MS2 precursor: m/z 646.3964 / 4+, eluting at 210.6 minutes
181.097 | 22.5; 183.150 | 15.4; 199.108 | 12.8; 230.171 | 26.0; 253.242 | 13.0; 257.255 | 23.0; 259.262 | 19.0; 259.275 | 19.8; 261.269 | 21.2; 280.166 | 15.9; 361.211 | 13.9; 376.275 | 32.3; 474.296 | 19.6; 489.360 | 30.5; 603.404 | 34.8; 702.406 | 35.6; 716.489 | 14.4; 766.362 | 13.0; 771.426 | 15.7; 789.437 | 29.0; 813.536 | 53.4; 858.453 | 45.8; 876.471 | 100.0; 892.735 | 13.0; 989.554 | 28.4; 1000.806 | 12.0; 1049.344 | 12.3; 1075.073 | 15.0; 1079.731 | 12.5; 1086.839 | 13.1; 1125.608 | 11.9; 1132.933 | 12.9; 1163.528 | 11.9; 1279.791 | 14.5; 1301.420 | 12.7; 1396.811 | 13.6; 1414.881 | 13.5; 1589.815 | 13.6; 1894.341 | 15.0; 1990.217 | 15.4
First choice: [TMT6plex]-MLLDSSIIVPTVTGLPLNLK[TMT6plex]
Estimated confidence: 0.99
PTMs: a TMT 6/10/11-plex tag on the N-terminus and a TMT 6/10/11-plex tag on K20
Chemical formula: C113[13C]8H210N24[15N]2O32S
Calculated monoisotopic mass: 2581.5534 Da
Explained intensity: 59%
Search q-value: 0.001
Protein match: Vitellogenin domain-containing protein (MGAL_10B068583, A0A8B6DJL7)
Taxon: Mytilus galloprovincialis
Measured neutral mass: 2581.556 Da
Matched peaks: y_1 = 376.275, y_2 = 489.360, y_3 = 603.404, y_4 = 716.489, y_5 = 813.536, b_1 = 361.211, b_2 = 474.296, b_4 = 702.406, b_5 = 789.437, b_6 = 876.471, b_7 = 989.554, b_5-H2O = 771.426, b_6-H2O = 858.453, PT-H2O internal = 181.097, PT internal = 199.108, cleaved tag = 230.171

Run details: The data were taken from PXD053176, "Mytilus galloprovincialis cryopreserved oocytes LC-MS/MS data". The sample derives from Mytilus galloprovincialis. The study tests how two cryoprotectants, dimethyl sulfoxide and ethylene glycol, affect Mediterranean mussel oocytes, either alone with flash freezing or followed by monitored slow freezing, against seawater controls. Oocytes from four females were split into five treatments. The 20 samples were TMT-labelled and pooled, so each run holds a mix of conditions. The sample: material: oocytes; multiplexed conditions: seawater control, DMSO 1.5 M, ethylene glycol 1.5 M, each cryoprotectant with flash freezing or monitored slow freezing; fraction: 8. The proteins underwent trypsin digestion. Spectrometer: LTQ Orbitrap Elite.